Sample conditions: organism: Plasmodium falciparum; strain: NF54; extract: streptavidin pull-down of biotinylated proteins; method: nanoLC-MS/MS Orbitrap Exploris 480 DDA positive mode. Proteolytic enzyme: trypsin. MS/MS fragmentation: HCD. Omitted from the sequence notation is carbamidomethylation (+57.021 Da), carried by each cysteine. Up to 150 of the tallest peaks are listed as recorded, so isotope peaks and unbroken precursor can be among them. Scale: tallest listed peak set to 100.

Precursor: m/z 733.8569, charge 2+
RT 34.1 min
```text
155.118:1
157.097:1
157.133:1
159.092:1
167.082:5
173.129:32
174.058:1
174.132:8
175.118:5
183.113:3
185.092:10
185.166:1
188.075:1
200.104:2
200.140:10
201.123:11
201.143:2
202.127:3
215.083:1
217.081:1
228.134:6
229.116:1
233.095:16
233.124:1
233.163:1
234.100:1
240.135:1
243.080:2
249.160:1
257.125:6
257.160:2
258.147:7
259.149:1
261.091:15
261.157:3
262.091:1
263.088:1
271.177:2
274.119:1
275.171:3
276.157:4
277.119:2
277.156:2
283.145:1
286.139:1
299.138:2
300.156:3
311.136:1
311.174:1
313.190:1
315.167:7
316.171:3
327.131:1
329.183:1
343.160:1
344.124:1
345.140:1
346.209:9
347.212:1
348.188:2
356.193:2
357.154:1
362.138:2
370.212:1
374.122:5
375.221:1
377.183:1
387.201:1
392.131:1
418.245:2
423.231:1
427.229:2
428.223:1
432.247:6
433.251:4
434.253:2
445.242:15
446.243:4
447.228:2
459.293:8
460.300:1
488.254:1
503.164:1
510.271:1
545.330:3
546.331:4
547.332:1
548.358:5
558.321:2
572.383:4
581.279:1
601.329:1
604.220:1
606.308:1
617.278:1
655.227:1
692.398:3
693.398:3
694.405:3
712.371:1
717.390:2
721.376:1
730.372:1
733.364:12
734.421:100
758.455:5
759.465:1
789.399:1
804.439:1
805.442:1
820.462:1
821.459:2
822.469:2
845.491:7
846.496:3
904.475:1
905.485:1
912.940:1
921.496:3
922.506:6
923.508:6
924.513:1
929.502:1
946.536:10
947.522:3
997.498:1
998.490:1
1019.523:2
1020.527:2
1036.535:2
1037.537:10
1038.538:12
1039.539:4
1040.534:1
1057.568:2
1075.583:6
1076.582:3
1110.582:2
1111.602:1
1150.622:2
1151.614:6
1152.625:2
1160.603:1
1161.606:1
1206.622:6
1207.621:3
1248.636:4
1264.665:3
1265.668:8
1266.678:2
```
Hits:
1) EMMETSWLLAQK [0.99]
Molecular formula: C64H103N15O20S2 | Calculated mass: 1465.6945 Da | Bonds covered: 9 of 11 | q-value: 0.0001 | Observed mass: 1465.699 Da
Explained peaks: 159.09 [imm. W]; 233.10 [a2]; 234.10 [a2 isotope]; 243.08 [b2-18]; 257.16 [y2-18]; 258.15 [y2-17]; 259.15 [y2-17 isotope]; 261.09 [b2]; 262.09 [b2 isotope]; 275.17 [y2]; 313.19 [int(LAQ)]; 329.18 [y3-17]; 346.21 [y3]; 347.21 [y3 isotope]; 362.14 [int(MET)]; 374.12 [b3-18]; 387.20 [int(SWL)]; 392.13 [b3]; 459.29 [y4]; 460.30 [y4 isotope]; 488.25 [int(TSWL)]; 503.16 [b4-18]; 572.38 [y5]; 758.46 [y6]; 759.47 [y6 isotope]; 845.49 [y7]; 846.50 [y7 isotope]; 929.50 [y8-17]; 946.54 [y8]; 1057.57 [y9-18]; 1075.58 [y9]; 1076.58 [y9 isotope]; 1206.62 [y10]; 1207.62 [y10 isotope]